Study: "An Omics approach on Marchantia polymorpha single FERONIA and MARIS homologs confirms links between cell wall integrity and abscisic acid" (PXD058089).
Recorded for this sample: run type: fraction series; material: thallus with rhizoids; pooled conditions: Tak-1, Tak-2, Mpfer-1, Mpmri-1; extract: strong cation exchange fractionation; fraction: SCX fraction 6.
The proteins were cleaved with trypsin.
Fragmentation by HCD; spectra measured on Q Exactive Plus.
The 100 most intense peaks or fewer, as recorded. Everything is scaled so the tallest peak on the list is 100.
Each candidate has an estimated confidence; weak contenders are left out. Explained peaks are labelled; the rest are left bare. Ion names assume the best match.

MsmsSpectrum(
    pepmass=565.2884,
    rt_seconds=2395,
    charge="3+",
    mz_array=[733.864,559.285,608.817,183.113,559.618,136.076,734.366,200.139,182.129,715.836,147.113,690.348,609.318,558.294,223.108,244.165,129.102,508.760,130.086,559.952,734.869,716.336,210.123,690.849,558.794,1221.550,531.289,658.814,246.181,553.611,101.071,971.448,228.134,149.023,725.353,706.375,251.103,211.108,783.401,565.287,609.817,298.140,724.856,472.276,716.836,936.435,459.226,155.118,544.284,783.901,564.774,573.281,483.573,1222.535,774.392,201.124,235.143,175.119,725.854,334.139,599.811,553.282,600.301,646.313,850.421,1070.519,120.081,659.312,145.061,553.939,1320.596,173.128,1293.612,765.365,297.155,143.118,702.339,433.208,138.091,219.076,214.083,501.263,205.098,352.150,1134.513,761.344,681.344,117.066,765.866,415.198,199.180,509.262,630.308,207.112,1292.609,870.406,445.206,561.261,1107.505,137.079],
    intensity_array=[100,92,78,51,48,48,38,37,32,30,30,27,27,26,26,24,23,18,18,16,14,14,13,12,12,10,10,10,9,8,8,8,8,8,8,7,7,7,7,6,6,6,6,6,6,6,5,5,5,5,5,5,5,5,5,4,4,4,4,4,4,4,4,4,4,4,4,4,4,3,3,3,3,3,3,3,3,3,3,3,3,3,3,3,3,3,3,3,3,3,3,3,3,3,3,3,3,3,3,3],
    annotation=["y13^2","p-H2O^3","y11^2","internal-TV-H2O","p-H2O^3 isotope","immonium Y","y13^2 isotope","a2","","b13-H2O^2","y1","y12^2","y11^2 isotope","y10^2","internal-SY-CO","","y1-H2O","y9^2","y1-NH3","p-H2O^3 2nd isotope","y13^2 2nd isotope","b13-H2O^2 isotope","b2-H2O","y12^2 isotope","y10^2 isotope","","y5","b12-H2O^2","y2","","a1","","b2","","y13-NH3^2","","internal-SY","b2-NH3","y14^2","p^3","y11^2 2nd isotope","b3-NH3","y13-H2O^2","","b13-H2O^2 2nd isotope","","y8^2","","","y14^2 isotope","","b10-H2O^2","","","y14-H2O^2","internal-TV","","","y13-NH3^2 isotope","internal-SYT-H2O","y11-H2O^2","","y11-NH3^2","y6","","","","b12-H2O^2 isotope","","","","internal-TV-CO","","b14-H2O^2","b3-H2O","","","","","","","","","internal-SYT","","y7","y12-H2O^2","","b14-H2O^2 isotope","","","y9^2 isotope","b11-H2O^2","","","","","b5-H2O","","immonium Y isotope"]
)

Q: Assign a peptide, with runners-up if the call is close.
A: QVSYTVVRDDNGNVK
Certainty: 0.99